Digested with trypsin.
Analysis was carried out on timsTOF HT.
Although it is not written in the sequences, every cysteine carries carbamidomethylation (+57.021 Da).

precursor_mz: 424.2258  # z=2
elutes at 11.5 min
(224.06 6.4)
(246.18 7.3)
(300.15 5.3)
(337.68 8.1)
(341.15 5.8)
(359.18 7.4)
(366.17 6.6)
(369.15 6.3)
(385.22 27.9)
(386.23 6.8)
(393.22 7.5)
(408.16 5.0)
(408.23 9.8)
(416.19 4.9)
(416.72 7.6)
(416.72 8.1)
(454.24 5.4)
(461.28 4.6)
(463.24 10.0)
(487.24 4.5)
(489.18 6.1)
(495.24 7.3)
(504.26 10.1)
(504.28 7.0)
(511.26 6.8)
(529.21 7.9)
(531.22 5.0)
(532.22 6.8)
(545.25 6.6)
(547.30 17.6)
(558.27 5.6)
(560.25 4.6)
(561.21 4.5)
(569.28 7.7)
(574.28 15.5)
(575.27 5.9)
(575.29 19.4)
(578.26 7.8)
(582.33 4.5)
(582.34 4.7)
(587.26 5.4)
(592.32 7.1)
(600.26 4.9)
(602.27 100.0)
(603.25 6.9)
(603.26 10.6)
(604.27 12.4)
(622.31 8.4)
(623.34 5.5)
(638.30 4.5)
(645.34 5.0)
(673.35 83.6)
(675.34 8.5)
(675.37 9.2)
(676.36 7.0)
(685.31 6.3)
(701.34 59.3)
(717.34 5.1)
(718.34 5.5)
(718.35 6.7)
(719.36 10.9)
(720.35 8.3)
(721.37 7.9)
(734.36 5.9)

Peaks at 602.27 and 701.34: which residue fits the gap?
The gap amounts to 99.07; the matching residue is valine (V) at residue mass 99.07.

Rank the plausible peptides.
LRDCGVK 99%

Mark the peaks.
246.18: y(2)
385.22: b(3)
463.24: y(4)
545.25: b(4)
560.25: y(5)-H2O
578.26: y(5)
602.27: b(5)
673.35: a(6)
701.34: b(6)
717.34: y(6)-NH3
734.36: y(6)

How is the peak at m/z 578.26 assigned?
The peak at m/z 578.26 is assigned to y(5), which represents the last 5 residues (DCGVK), charge 1+.

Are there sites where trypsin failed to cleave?
1 altogether: after R2.

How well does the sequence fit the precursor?
The expected m/z is 424.2264, making the error -1.3 ppm.

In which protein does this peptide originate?
Sulfide dehydrogenase subunit alpha (NEF87_003529, A0ABY6HUQ2), residues 208 to 214.